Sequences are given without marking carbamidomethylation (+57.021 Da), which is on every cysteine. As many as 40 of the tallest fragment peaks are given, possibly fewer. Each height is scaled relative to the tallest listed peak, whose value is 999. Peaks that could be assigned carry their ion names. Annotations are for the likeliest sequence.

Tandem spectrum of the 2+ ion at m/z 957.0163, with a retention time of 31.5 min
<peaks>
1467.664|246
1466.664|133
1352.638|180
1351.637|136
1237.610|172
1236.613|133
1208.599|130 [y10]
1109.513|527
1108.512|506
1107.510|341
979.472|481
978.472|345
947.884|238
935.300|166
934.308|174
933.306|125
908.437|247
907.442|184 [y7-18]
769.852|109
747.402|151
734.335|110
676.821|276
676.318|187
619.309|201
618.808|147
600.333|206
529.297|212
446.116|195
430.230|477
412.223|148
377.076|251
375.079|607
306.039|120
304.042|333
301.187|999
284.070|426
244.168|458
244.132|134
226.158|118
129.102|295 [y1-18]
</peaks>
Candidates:
1. LHNLVKPSVDYVCQLK | 0.60

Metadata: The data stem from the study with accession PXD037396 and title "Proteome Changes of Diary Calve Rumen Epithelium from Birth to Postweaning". Sample origin: Bos taurus. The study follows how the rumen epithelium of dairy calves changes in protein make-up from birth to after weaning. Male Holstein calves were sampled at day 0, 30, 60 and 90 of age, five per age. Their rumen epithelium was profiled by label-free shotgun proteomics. The sample: strain: Holstein; material: rumen epithelium. Peptides were generated by digestion with trypsin. Tandem mass spectra were obtained on Q Exactive HF by means of HCD fragmentation.